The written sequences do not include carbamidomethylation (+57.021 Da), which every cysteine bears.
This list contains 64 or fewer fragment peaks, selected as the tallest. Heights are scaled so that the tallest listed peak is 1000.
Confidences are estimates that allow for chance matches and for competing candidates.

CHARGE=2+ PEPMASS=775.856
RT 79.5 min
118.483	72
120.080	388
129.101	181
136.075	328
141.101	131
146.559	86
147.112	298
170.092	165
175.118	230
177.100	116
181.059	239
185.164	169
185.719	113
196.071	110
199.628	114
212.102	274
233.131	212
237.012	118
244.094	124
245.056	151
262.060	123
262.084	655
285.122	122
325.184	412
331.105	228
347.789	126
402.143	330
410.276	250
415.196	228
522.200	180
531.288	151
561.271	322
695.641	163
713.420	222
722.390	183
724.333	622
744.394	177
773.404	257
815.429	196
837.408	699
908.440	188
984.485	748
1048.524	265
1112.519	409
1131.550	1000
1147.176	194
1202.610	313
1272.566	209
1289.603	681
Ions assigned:
y1: 175.118
y5: 561.271
y6: 724.333
y7: 837.408
y8: 984.485
y9: 1131.550
b2: 262.084
b2-17: 245.056
b3-18: 331.105
b4-18: 402.143
imm F: 120.080
imm Y: 136.075
Call: NM[Oxidation]SAFFLYSNANR 99%
PTMs: oxidation on M2 | Formula: C68H99N19O21S | Calculated mass: 1549.6984 Da | Matched intensity: 43% | Backbone bonds with an ion: 7 of 12 | Stretches of unproven order: N1-M2, S3-A4, S9-N12

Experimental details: Experimental condition: organism: bacterioplankton community (unclassified bacteria); material: seawater, 0.2-3 µm filter fraction (free-living bacteria); setting: coastal North Sea, 1 m depth, spring phytoplankton bloom; time: sampling day 7; time of day: 9 pm (late); fraction: gel slice 19. Proteolysis was carried out with trypsin. Data were collected with HCD fragmentation on Q Exactive.